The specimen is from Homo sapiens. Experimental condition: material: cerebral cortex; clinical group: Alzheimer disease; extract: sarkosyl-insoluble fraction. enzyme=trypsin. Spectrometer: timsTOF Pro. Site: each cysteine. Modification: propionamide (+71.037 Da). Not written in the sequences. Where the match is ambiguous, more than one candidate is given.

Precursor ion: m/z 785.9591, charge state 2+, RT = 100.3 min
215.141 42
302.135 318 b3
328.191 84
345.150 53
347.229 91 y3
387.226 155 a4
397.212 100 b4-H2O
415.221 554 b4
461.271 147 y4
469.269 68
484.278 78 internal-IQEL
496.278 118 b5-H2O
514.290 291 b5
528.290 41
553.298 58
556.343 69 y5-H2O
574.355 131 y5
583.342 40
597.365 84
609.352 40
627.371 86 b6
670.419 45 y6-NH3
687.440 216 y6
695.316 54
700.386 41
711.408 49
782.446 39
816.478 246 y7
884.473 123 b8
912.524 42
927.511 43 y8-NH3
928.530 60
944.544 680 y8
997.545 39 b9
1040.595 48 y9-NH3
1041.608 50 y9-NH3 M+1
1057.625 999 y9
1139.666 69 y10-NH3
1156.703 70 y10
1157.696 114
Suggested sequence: SVDLVIQELINTVK - 99%
Modified residues: none; Formula: C70H123N17O23; Monoisotopic mass: 1569.8978 Da; Precursor mass error: +3.7 ppm; Backbone bonds with an ion: 9 of 13; Protein match: Dynamin-3 (DNM3, Q9UQ16); Location: 427-440; Organism: Homo sapiens; Order not fixed by the main ion series: S1-D3, T12-K14